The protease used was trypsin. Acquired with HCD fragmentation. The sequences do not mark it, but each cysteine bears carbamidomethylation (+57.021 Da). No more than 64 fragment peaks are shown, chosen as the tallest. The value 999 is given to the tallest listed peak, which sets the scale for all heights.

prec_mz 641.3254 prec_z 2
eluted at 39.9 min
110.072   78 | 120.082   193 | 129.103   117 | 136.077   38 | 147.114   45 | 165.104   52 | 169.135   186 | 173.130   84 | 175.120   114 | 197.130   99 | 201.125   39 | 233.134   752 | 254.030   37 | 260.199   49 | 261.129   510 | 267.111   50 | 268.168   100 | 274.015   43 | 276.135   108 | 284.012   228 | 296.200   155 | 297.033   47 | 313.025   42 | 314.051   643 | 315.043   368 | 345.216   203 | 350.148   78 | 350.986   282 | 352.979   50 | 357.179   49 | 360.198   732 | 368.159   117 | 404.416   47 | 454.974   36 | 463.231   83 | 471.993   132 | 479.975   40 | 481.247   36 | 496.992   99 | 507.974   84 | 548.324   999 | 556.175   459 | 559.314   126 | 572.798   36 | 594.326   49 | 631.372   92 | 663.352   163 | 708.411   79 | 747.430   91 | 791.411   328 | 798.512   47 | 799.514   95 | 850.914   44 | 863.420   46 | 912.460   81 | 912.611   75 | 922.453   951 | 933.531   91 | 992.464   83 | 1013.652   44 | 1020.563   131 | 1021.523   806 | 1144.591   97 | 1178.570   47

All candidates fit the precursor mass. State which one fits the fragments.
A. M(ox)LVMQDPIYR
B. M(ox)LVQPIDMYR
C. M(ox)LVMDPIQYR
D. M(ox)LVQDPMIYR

A: M(ox)LVMQDPIYR. Ion matches (b and y): 8 for A, 5 for B, 6 for C and 5 for D.

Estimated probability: 99%
Peak labels:
175.120: y1
548.324: y4
663.352: y5
791.411: y6
922.453: y7
1021.523: y8
261.129: b2
360.198: b3
197.130: b2-CH4SO
296.200: b3-CH4SO
233.134: a2
136.077: immonium Y